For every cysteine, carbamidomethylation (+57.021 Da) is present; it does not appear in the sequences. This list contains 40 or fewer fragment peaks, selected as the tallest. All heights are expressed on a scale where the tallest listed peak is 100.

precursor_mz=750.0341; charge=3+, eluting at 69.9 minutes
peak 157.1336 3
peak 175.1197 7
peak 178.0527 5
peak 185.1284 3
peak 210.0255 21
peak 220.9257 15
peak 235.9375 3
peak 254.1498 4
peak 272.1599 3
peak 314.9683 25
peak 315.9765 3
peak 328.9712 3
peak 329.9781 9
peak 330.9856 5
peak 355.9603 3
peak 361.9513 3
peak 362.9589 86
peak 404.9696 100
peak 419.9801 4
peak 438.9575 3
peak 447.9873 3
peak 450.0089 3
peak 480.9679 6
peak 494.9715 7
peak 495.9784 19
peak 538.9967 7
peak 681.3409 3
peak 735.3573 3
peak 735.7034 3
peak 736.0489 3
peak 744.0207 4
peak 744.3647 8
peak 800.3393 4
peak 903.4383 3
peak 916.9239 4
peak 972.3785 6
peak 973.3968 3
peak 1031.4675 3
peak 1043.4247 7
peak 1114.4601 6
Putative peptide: FREEEQLRQETEQEQLR
Match confidence: tentative
Alternative assignments: nothing close
Fragment matches:
175.1197	y1
903.4383	y7
916.9239	b14^2+
744.0207	parent-H2O^3+
744.3647	parent-NH3^3+

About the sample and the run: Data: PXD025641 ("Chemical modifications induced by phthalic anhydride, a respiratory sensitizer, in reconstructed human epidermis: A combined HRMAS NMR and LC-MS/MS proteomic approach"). The sample was taken from Homo sapiens. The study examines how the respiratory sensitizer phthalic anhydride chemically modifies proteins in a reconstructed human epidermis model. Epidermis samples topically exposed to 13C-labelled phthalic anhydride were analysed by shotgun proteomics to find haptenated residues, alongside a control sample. Recorded for this sample: material: reconstructed human epidermis. Enzymatic digestion was performed using trypsin. Instrument for these spectra: Q Exactive HF.